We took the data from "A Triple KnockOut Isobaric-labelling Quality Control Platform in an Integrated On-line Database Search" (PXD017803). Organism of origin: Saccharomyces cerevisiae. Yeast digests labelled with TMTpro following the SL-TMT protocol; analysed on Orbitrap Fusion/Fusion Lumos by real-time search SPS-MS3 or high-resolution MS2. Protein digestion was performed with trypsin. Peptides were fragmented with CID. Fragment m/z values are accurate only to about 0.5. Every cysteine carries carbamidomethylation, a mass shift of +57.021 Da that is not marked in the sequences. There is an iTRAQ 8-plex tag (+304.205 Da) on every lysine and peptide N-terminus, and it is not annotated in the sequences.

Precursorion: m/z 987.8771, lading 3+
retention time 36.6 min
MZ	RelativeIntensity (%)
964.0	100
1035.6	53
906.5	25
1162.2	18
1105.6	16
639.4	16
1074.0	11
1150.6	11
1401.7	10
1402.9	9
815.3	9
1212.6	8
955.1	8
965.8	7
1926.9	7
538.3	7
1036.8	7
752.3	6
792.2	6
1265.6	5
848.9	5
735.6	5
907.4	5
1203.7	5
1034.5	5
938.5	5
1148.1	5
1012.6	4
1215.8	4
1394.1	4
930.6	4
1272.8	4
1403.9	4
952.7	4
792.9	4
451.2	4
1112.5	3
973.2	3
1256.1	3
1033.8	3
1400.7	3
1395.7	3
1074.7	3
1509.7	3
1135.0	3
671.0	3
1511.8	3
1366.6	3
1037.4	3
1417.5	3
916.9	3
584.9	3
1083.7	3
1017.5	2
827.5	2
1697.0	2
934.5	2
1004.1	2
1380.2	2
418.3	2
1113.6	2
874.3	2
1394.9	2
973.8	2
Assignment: LNPADRPTATELLDDPWITSK - 0.99
Elemental formula: C118[13C]14H213N33[15N]2O41; Matched intensity: 63%; Bond coverage: 11 of 20; Protein's organism: Saccharomyces cerevisiae; Neutral mass: 2960.609 Da
Fragment matches:
- b1, 418.3
- y1, 451.2
- y2, 538.3
- y3, 639.4
- b5, 815.3
- b14²⁺, 906.5
- b15²⁺, 964.0
- b16²⁺, 1012.6
- y6-H2O, 1017.5
- y6, 1035.6
- y16²⁺, 1074.0
- b17²⁺, 1105.6
- y7, 1150.6
- b18²⁺, 1162.2
- y19²⁺, 1215.8
- b20²⁺, 1256.1
- y8, 1265.6
- y20²⁺, 1272.8
- b13, 1697.0
- b15, 1926.9